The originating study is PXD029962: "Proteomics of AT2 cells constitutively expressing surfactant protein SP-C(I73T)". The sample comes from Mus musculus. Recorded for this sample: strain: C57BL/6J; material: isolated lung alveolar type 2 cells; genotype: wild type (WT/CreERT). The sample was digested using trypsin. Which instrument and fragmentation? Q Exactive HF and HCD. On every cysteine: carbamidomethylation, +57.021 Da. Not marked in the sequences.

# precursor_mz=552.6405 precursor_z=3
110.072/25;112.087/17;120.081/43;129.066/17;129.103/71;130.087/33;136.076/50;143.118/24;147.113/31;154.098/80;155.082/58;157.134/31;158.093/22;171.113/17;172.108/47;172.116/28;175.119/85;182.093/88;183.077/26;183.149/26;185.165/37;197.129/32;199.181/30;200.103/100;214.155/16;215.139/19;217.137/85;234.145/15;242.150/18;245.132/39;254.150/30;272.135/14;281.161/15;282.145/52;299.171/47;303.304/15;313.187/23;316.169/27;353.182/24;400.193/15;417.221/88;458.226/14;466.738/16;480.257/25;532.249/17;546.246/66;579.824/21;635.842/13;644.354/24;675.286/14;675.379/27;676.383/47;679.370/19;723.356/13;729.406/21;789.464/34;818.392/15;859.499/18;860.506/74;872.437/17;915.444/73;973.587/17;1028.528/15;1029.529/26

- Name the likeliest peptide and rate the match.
  QAVAQILPFRDQNR (confidence 0.99)

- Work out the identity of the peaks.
  200.103: b2
182.093: b2-H2O
417.221: y3
175.119: y1
915.444: y7-NH3
282.145: b3-NH3
172.108: a2
299.171: b3
120.081: Imm-F
183.077: b2-NH3
480.257: b5-H2O
143.118: internal AV-CO
353.182: b4-NH3
313.187: internal AQI
158.093: y1-NH3
579.824: y9++
679.370: y11++
242.150: internal QI
112.087: Imm-R-NH3
171.113: internal AV
532.249: y4
466.738: y7++
214.155: internal QI-CO
281.161: b3-H2O
400.193: y3-NH3
818.392: y6-NH3
1028.528: y8-NH3
458.226: y7-NH3++
272.135: y2-NH3